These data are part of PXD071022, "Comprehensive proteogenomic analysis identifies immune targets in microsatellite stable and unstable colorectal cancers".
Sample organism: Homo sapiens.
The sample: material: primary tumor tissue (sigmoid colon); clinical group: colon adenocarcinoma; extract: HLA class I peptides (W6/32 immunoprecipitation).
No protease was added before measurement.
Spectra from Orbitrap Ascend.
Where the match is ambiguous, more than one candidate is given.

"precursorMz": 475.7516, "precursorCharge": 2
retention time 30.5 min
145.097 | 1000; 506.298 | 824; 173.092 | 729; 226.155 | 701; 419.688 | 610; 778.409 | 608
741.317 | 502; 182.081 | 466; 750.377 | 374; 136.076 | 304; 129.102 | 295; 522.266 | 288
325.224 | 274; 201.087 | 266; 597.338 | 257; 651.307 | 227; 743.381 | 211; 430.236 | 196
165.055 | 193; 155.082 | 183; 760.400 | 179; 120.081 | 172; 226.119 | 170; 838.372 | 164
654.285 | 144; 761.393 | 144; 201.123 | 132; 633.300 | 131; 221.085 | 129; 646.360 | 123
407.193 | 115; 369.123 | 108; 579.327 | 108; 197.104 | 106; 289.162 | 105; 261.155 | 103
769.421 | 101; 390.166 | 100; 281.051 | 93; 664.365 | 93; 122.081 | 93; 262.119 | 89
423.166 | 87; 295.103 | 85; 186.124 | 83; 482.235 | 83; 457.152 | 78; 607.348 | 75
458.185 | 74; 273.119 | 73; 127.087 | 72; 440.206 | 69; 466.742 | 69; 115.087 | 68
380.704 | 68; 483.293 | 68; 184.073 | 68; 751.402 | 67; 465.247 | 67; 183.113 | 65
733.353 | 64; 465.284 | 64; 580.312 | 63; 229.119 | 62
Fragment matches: y1 +Y (182.081) | y4 +PKV (506.298) | y5 +T (607.348) | y6 +G (664.365) | y7 +N (778.409) | b2 +TA (173.092) | b8 (769.421) | y6-H2O (646.360) | y7-H2O (760.400) | y7-H2O²⁺ (380.704) | b2-H2O (155.082) | a2 (145.097) | precursor-H2O²⁺ (466.742) | NGT internal (273.119) | PKV internal (325.224) | imm(Y) (136.076)
Match: TANGTPKVY
Conf.: secure, 99%
Mods: none | Chemical formula: C42H67N11O14 | Intensity explained: 40% | Bonds covered: 5 of 8 | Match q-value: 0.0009 | Stretches of unproven order: T1-A2, P6-V8